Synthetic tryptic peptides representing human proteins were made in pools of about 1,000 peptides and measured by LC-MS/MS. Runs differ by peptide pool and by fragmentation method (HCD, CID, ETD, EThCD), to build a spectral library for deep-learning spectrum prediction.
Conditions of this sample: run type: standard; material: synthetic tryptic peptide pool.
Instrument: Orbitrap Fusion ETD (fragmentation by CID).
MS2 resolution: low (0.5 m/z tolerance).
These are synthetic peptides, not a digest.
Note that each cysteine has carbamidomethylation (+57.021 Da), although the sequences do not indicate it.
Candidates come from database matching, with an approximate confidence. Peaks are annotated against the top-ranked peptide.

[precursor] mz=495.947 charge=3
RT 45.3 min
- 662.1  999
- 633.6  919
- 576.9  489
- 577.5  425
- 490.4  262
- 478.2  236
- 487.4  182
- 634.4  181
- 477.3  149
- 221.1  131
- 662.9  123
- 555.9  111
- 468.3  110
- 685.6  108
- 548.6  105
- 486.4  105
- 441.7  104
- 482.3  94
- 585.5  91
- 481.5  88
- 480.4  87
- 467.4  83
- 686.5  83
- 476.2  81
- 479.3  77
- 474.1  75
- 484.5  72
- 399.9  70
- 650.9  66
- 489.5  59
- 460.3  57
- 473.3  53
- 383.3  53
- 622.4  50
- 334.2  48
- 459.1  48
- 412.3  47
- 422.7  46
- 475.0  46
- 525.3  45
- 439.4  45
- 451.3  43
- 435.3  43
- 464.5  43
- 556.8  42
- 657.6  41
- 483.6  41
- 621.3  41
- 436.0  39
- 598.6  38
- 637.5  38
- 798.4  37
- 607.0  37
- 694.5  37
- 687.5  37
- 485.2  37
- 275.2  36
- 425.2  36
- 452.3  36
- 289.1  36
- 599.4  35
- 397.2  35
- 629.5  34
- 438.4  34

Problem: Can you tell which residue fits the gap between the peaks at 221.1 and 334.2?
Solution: The spacing comes out at 113.1. That corresponds to leucine or isoleucine (L/I), residue mass 113.1.

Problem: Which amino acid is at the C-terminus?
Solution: Lysine, K.

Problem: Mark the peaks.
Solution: y2 (275.2) | y3 (412.3) | y4 (525.3) | y5 (685.6) | y6 (798.4) | y6²⁺ (399.9) | y7²⁺ (435.3) | y9²⁺ (548.6) | y10²⁺ (576.9) | y11²⁺ (633.6) | y12²⁺ (662.1) | y12³⁺ (441.7) | b2 (221.1) | b3 (334.2) | b9²⁺ (481.5) | a5 (476.2)

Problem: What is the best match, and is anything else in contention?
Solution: YGLGILALCLHQK (secure, 99%)

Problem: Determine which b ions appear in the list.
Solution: b2, b3 and b9.

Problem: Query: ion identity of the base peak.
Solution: m/z: 662.1 | Ion: y12²⁺ | Description: the last 12 residues (GLGILALCLHQK), charge 2+